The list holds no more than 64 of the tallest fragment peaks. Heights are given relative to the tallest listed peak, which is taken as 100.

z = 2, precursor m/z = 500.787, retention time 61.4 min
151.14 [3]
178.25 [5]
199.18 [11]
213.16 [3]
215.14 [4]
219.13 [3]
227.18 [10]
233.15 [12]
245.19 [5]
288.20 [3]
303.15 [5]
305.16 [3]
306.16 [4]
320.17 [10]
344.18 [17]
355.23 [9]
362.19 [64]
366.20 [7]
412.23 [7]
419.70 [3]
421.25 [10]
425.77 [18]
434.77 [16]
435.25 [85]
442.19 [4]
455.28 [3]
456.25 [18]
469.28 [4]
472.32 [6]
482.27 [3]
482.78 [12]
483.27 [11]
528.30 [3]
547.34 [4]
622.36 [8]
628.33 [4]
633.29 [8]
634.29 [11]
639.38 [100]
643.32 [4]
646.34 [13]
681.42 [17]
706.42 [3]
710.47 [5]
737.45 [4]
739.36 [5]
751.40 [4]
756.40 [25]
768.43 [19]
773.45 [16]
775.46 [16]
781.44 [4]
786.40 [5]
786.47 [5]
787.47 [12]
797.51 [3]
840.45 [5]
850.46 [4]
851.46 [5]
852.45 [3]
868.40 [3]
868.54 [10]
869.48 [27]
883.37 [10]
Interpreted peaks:
ion	m/z
y2	233.15
y3	362.19
y6	646.34
b2	227.18
b3	355.23
b4	469.28
b6	639.38
b7	768.43
b8	869.48
y2-18	215.14
y3-18	344.18
y6-18	628.33
b6-17	622.36
b7-17	751.40
b8-18	851.46
b8-17	852.45
a2	199.18
Call: ILQNGLETL (99%)
Monoisotopic mass: 999.5601 Da | Backbone bonds with an ion: 6 of 8 | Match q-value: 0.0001 | Species: Homo sapiens | Measured neutral mass: 999.559 Da

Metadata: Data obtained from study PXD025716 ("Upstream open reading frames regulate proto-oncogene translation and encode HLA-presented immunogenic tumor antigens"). Derived from Homo sapiens. Sample details: material: CD34-enriched hematopoietic progenitor cells from mobilized blood; clinical group: benign (no hematological malignancy); extract: HLA class I peptides (W6/32 immunoaffinity); method: nano-LC-MS/MS, Orbitrap Fusion Lumos, CID, positive. The peptides were measured without protease digestion. Fragmented by CID.